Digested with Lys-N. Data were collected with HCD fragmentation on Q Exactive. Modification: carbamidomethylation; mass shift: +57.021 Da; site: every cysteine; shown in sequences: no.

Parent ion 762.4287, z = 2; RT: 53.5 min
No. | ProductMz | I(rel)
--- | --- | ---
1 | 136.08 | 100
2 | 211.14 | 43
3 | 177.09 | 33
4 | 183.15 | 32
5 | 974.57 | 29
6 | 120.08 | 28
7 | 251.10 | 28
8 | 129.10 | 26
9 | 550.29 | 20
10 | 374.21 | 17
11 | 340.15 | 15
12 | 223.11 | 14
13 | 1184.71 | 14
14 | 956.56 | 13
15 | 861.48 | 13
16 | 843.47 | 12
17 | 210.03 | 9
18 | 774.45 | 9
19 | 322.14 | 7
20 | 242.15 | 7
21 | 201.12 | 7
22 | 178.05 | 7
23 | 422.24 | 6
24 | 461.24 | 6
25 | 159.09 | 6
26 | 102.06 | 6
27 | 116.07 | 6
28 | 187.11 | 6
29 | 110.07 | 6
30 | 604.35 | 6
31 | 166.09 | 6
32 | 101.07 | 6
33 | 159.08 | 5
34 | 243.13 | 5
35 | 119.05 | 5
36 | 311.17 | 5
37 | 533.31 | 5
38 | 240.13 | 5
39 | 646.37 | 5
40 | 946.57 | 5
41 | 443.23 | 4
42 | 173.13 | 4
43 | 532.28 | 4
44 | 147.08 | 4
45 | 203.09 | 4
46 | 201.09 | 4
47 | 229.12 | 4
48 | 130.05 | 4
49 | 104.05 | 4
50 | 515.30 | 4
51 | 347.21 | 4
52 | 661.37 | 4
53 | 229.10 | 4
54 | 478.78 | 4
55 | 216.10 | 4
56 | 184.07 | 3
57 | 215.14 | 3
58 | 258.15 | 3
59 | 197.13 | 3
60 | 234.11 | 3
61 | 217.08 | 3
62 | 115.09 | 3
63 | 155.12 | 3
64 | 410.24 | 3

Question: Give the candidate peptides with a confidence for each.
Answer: {"KFASVAGLSLPLYSA": "high, 99%"}

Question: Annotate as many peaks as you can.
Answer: imm(F) at 120.08, imm(Y) at 136.08, y2-H2O at 159.08, int LS-CO at 173.13, y2 at 177.09, int LP-CO at 183.15, int SV at 187.11, int LS at 201.12, int LP at 211.14, int YS-CO at 223.11, int ASV-H2O at 240.13, int AGL at 242.15, int YS at 251.10, int ASV at 258.15, y3-H2O at 322.14, y3 at 340.15, b3 at 347.21, int PLY at 374.21, b9-H2O^2 at 422.24, int PLYS at 461.24, b10-H2O^2 at 478.78, b5-H2O at 515.30, y5-H2O at 532.28, b5 at 533.31, y5 at 550.29, b6 at 604.35, b7 at 661.37, b8 at 774.45, b9-H2O at 843.47, b9 at 861.48, a10 at 946.57, b10-H2O at 956.56, b10 at 974.57, b12 at 1184.71

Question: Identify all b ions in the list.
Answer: b3, b5, b6, b7, b8, b9, b10 and b12.

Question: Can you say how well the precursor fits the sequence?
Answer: Referenced to the computed m/z of 762.4270, the error is +2.2 ppm.